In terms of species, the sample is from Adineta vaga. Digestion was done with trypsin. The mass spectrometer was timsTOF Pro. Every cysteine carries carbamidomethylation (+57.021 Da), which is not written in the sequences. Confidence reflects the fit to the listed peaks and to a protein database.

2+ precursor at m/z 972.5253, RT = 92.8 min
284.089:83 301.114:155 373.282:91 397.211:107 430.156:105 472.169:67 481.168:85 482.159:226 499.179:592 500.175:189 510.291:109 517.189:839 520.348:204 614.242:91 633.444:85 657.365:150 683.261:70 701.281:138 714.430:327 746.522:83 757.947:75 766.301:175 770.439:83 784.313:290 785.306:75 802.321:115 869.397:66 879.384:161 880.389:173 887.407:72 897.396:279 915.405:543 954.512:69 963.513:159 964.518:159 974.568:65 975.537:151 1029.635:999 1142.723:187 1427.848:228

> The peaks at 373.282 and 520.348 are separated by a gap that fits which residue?
They sit 147.066 apart, and that matches phenylalanine (F) (residue mass 147.068).

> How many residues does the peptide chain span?
It has 18 residues.

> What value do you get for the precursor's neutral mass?
It comes to 1943.036 Da, via (m/z − 1.00728) × 2.

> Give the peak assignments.
y3 +IIK 373.282; y4 +F 520.348; y6 +II 746.522; y9 +PAD 1029.635; y10 +I 1142.723; y13 +PST 1427.848; y13++ 714.430; y14++ +S 757.947; b4 430.156; b5 +S 517.189; b6 +P 614.242; b7 +S 701.281; b8 +T 802.321; b9 +I 915.405; b3-H2O 284.089; b5-H2O 499.179; b7-H2O 683.261; b8-H2O 784.313; b9-H2O 897.396; a9 887.407; precursor-H2O++ 963.513; internal-GDQ 301.114; internal-IPAD 397.211; internal-PADII 510.291; internal-PADIIF 657.365

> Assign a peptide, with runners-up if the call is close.
EGDQSPSTIPADIIFIIK - almost certain

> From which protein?
J domain-containing protein (XAT740_LOCUS17942, A0A814NJL6, Adineta ricciae), residues 218 to 235; the same sequence is also encoded elsewhere (other genes: 1).

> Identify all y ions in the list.
y3, y4, y6, y9, y10, y13 and y14.